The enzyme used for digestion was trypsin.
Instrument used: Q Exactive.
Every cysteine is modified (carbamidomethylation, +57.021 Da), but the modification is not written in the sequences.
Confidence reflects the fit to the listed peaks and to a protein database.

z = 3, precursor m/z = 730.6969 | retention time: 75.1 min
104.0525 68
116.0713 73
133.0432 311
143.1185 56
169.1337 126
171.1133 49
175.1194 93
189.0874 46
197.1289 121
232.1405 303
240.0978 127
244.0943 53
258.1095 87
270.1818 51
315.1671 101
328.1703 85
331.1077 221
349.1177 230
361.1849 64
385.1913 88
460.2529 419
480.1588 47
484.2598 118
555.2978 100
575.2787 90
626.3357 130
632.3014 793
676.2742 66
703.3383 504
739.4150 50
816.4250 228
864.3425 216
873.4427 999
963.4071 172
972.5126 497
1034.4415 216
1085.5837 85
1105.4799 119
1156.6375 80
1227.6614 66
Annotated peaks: y1 (175.1194), y2 (232.1405), y3 (361.1849), y4 (460.2529), y5 (575.2787), y6 (632.3014), y7 (703.3383), y8 (816.4250), y9 (873.4427), y10 (972.5126), y12 (1156.6375), y13 (1227.6614), b2 (189.0874), b3 (349.1177), b4 (480.1588), b6 (676.2742), b8 (864.3425), b9 (963.4071), b10 (1034.4415), b11 (1105.4799), b3-H2O (331.1077), int(VA-CO) (143.1185), int(PV-CO) (169.1337), int(VA) (171.1133), int(PV) (197.1289), int(AGD) (244.0943), int(IVG) (270.1818), int(MPV) (328.1703), int(PVMG) (385.1913), int(PVMGV) (484.2598), int(PVMGVA) (555.2978), immonium M (104.0525), immonium C(cam) (133.0432)
Interpretation: STCMPVMGVAAIVGLAGDVEGR
Chance of being right: 99%
Runners-up: none
Modified residues: only the fixed ones; Monoisotopic mass: 2189.0643 Da; Share of listed intensity explained: 91%; Cleavages seen: 18 of 21; Stretches of unproven order: S1-T2, P5-V6, M7-G8